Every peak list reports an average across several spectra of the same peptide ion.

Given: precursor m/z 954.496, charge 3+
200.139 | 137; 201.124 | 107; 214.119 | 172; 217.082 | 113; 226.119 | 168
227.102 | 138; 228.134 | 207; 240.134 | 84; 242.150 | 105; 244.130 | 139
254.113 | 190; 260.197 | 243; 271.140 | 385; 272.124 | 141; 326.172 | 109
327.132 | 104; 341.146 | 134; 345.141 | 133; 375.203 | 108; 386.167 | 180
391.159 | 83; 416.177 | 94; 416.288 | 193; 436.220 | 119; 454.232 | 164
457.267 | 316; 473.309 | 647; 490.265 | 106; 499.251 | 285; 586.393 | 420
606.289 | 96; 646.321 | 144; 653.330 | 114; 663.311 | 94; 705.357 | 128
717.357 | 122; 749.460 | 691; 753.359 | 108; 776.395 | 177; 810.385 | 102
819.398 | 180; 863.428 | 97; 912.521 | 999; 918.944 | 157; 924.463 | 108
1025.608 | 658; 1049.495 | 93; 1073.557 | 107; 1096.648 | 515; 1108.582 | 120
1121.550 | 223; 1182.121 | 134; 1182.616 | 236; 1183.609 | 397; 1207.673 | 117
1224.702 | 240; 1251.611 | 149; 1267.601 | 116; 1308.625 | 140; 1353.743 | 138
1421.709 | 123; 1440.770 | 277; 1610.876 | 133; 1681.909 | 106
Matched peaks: {"260.197": "y2 +IK", "416.288": "y4 +GV", "473.309": "y5 +G", "586.393": "y6 +I", "749.460": "y7 +Y", "912.521": "y8 +Y", "1025.608": "y9 +L", "1096.648": "y10 +A", "1224.702": "y11 +Q", "1353.743": "y12 +E", "1440.770": "y13 +S", "1610.876": "y15 +GL", "1681.909": "y16 +A", "1108.582": "y21(2+)", "1182.121": "y22(2+) +F", "272.124": "b3 +N(+0.98)GV", "386.167": "b4 +N", "499.251": "b5 +L", "646.321": "b6 +F", "717.357": "b7 +A", "1251.611": "b12", "1308.625": "b13 +G", "1421.709": "b14 +L", "819.398": "b16(2+) +SE", "918.944": "b18(2+) +QA", "1207.673": "y11-NH3", "254.113": "b3-H2O", "810.385": "b16-H2O(2+)", "244.130": "a3", "200.139": "int(NL-CO)", "201.124": "int(LS)", "214.119": "int(VN)", "217.082": "int(SE)", "228.134": "int(NL)", "242.150": "int(AGL)", "271.140": "int(GVN)", "327.132": "int(YY)", "345.141": "int(SEQ)", "375.203": "int(NLF)", "391.159": "int(FAGD)", "416.177": "int(SEQA)", "1182.616": "y22(2+) M+1"}
Best match: N(+0.98)GVNLFAGDKYAGLSEQALYYIGGVIK
P(correct): 0.65
Lower-ranked matches: NGVN(+0.98)LFAGDKYAGLSEQALYYIGGVIK (0.35)
From protein: Glutamine synthetase (glnA, P0A9C5)

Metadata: The sample was sourced from Escherichia coli. MS/MS fragmentation: HCD.